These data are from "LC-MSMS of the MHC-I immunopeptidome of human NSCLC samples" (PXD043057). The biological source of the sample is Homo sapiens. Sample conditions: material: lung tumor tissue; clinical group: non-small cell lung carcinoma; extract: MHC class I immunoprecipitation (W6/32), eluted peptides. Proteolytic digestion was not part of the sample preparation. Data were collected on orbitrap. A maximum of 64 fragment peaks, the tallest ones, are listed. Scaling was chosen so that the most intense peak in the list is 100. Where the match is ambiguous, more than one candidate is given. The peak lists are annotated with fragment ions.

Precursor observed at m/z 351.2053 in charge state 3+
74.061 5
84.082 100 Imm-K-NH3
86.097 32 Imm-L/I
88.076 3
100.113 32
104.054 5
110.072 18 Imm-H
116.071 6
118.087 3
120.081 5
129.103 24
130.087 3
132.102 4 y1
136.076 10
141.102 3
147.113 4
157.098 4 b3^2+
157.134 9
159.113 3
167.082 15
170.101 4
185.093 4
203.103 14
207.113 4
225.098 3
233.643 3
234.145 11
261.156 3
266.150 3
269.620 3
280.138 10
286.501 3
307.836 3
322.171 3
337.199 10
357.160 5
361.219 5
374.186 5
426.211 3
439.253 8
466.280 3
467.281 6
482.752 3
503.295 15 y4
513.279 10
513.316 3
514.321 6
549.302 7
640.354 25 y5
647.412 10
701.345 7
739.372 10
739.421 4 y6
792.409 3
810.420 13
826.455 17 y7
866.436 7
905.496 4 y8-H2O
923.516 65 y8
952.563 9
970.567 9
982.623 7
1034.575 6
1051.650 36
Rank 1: KPSVHSRQL
Certainty: 0.99
Elemental formula: C45H78N16O13
Monoisotopic mass: 1050.5934 Da
Cleavages seen: 6 of 8
Protein match: YTH domain-containing protein 1 (YTHDC1, Q96MU7)
Organism: Homo sapiens
Measured neutral mass: 1050.594 Da
Residues whose order the peaks leave open: S6-Q8